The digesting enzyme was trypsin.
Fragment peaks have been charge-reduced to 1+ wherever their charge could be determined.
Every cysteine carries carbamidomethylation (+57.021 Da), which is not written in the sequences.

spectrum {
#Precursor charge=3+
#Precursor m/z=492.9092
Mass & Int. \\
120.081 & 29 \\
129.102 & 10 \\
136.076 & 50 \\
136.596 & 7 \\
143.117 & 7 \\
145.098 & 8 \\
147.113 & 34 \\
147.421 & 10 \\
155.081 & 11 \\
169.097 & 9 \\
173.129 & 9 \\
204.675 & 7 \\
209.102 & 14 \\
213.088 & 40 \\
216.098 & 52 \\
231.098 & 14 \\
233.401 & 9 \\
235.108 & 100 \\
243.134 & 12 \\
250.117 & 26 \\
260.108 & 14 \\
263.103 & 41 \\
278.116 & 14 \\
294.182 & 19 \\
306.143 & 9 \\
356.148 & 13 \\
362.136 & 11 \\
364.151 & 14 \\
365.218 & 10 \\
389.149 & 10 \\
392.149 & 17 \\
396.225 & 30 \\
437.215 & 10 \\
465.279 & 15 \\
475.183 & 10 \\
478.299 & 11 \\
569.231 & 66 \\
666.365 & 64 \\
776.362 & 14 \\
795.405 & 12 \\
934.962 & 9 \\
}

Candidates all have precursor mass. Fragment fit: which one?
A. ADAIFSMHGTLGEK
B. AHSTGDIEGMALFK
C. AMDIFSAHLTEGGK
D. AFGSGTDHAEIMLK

AHSTGDIEGMALFK, candidate B.

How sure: 99%
Matched peaks: 147.113 y1 | 294.182 y2 | 478.299 y4 | 666.365 y6 | 795.405 y7 | 209.102 b2 | 569.231 b6 | 129.102 y1-18 | 260.108 int(GMA) | 389.149 int(EGMA) | 120.081 imm F